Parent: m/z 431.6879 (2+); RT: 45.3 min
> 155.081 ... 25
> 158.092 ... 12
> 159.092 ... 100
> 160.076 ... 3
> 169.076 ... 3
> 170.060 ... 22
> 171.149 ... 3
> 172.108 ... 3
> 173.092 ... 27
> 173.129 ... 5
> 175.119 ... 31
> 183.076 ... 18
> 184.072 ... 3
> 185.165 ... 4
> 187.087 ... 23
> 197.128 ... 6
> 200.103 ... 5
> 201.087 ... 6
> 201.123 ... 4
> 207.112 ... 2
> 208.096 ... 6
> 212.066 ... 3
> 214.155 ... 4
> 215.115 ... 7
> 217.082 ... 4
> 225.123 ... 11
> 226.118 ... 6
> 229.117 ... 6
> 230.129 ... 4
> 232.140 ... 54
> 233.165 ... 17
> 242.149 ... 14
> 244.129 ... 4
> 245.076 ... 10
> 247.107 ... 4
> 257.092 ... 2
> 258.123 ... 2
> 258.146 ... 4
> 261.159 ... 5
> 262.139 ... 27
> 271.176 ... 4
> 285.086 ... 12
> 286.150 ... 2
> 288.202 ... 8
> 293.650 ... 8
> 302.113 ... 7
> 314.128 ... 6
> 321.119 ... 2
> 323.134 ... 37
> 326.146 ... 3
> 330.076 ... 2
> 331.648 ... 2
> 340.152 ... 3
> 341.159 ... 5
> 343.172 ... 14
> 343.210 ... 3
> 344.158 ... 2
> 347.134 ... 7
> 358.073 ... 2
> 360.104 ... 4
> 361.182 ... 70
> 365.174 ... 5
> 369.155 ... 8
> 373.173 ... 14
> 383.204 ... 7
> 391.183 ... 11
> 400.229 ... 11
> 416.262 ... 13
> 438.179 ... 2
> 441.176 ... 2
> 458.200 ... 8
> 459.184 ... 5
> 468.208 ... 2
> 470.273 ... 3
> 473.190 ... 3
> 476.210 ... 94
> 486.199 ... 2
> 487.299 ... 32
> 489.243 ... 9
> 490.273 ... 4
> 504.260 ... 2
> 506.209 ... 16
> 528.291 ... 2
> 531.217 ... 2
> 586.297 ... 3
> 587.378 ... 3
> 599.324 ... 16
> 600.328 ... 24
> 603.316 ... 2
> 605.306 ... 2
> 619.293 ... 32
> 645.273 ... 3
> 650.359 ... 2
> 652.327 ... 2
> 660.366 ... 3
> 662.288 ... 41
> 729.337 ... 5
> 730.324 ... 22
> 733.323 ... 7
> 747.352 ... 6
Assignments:
* 159.092 = W immonium
* 476.210 = y4
* 361.182 = y3
* 232.140 = y2
* 662.288 = y5
* 323.134 = y5-NH3^2+
* 175.119 = y1
* 173.092 = a2
* 183.076 = b2-H2O
* 343.172 = y3-H2O
* 158.092 = y1-NH3
* 245.076 = internal DE
* 369.155 = b3-H2O
* 458.200 = y4-H2O
* 733.323 = y6
* 215.115 = y2-NH3
* 302.113 = internal WD
* 201.087 = b2
* 459.184 = y4-NH3
* 217.082 = internal DE-CO
* 230.129 = internal AW-CO
* 258.123 = internal AW
* 331.648 = y5^2+
* 344.158 = y3-NH3
Candidate sequences:
1. EAWDEGR (99%)
Elemental formula: C36H51N11O14
Monoisotopic mass: 861.3617 Da
Precursor mass error: -0.5 ppm
Organism: Ruegeria pomeroyi

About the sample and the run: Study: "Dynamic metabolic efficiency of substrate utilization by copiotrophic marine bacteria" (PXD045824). The study's record names Alteromonas macleodii and Ruegeria pomeroyi DSS-3. The sample: strain: DSS-3; material: cells; medium: acetate. Protein cleavage by trypsin. Acquisition was done on Orbitrap Fusion.